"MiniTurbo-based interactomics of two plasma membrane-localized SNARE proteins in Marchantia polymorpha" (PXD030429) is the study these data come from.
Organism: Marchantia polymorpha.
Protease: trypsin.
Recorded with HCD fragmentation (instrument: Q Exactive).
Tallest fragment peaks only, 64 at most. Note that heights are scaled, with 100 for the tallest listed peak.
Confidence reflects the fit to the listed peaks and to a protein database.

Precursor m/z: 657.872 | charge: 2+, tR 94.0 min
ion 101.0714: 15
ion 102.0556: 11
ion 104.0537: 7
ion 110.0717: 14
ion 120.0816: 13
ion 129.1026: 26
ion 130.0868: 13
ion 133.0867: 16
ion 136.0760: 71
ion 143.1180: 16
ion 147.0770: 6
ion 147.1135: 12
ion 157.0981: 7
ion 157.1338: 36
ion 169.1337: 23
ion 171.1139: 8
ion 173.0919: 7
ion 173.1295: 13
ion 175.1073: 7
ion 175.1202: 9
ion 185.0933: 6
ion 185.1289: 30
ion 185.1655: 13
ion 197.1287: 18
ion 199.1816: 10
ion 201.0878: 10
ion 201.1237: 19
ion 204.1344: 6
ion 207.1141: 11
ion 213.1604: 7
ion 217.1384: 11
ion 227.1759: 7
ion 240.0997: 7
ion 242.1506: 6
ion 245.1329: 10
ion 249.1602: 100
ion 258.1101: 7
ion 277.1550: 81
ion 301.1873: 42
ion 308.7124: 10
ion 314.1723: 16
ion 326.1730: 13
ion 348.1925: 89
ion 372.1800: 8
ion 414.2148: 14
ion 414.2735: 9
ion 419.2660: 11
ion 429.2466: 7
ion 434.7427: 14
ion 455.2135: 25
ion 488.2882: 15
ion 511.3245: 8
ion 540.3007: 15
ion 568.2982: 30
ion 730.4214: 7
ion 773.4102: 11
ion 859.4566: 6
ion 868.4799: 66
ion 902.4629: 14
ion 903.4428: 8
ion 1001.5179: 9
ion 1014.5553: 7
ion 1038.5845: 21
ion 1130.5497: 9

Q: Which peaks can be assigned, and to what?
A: {"y1 +K": 147.1135, "y2 +G": 204.1344, "y3 +P": 301.1873, "y4 +L": 414.2735, "y8": 868.4799, "y8(2+)": 434.7427, "y10 +AV": 1038.5845, "b2 +YI": 277.1550, "b3 +A": 348.1925, "b9": 1014.5553, "y1-H2O": 129.1026, "y1-NH3": 130.0868, "b4-H2O": 429.2466, "a2": 249.1602, "int(AV-CO)": 143.1180, "int(IA-CO)": 157.1338, "int(VP-CO)": 169.1337, "int(AV)": 171.1139, "int(IA)": 185.1289, "int(VP)": 197.1287, "int(PVE)": 326.1730, "int(EEL)": 372.1800, "int(PVEE)": 455.2135, "int(PVEEL)": 568.2982, "immonium E": 102.0556, "immonium Y": 136.0760}

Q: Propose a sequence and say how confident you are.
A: YIAVPVEELPGK (prob. 99%)

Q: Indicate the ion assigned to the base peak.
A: The peak at m/z 249.1602 is the ion a2, which here means the first 2 residues (YI), charge 1+, minus CO.

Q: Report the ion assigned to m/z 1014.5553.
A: m/z: 1014.5553 | Ion: b9 | Description: the first 9 residues (YIAVPVEEL), charge 1+